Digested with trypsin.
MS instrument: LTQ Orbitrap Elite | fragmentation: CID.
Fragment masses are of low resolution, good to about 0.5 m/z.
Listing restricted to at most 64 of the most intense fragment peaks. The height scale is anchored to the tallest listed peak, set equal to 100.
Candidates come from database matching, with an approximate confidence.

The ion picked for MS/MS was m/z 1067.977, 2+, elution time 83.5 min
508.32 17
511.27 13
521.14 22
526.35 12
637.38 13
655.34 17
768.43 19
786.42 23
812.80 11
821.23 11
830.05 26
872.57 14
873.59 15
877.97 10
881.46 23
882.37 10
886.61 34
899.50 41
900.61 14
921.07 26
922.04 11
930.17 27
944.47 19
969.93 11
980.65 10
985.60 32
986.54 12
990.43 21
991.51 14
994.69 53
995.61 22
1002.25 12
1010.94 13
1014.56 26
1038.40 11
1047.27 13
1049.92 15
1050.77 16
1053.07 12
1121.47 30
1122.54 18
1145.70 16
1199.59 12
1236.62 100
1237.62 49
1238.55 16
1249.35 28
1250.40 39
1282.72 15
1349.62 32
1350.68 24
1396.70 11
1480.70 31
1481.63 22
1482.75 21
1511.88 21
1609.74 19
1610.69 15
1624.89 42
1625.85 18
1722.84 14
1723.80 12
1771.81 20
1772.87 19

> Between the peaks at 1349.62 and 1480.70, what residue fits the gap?
Spacing 131.08 -> methionine (M), residue mass 131.04.

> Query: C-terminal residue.
Glutamate, symbol E.

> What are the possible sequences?
GGGK(ac)ALEMIDMHGGDLFSEE
Certainty: 99%

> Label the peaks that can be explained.
- 508.32: b6-H2O
- 511.27: y4
- 526.35: b6
- 637.38: b7-H2O
- 655.34: b7
- 768.43: b8-H2O
- 786.42: b8
- 881.46: b9-H2O
- 882.37: b9-H2O isotope
- 886.61: b17++
- 899.50: b9
- 900.61: b9 isotope
- 930.17: b18++
- 990.43: y9
- 991.51: y9 isotope
- 994.69: b19++
- 1010.94: y18++
- 1014.56: b10
- 1121.47: y10
- 1122.54: y10 isotope
- 1145.70: b11
- 1236.62: y11
- 1237.62: y11 isotope
- 1282.72: b12
- 1349.62: y12
- 1350.68: y12 isotope
- 1396.70: b14
- 1480.70: y13
- 1481.63: y13 isotope
- 1609.74: y14
- 1610.69: y14 isotope
- 1624.89: b16
- 1625.85: b16 isotope
- 1722.84: y15
- 1723.80: y15 isotope
- 1771.81: b17
- 1772.87: b17 isotope

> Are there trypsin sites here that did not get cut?
No site was missed.